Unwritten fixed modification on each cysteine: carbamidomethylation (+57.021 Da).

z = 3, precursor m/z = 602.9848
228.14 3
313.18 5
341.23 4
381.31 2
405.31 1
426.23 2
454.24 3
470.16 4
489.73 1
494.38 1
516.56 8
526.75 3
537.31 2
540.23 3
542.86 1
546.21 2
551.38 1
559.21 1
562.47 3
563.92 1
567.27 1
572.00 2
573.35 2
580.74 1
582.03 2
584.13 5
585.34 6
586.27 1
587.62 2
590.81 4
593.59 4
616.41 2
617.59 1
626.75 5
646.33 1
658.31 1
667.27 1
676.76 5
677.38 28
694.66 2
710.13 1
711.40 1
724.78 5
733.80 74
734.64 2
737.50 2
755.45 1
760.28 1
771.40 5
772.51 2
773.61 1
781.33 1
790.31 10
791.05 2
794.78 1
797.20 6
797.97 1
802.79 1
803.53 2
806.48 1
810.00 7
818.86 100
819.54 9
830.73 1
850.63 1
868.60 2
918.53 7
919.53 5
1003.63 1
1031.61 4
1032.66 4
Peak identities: b3 at 228.14, b4 at 341.23, b5 at 454.24, y8^2+ at 526.75, y9^2+ at 562.47, y4 at 573.35, y10^2+ at 626.75, y11^2+ at 677.38, y12^2+ at 733.80, y13^2+ at 790.31, y14^2+ at 818.86
Putative IDs:
  GLGLLTEAIK(+8.01)DDQMER(+10.01) (confident, 99%)
Mods: a heavy SILAC label on K10 and a heavy SILAC label on R16 | Elemental formula: C63[13C]12H129N15[15N]6O27S | Theoretical neutral mass: 1805.9312 Da | Mass error: +0.7 ppm | Intensity explained: 60% | Source protein: Amidophosphoribosyltransferase (purF, A0A0H3K814) | Species: Staphylococcus aureus | Stretches of unproven order: G1-L2, I9-D12, Q13-R16

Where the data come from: The biological material was derived from Staphylococcus aureus subsp. aureus str. Newman. Proteins were cut into peptides with trypsin. Fragmentation type: CID. The fragment scans are low resolution (about ±0.5 m/z).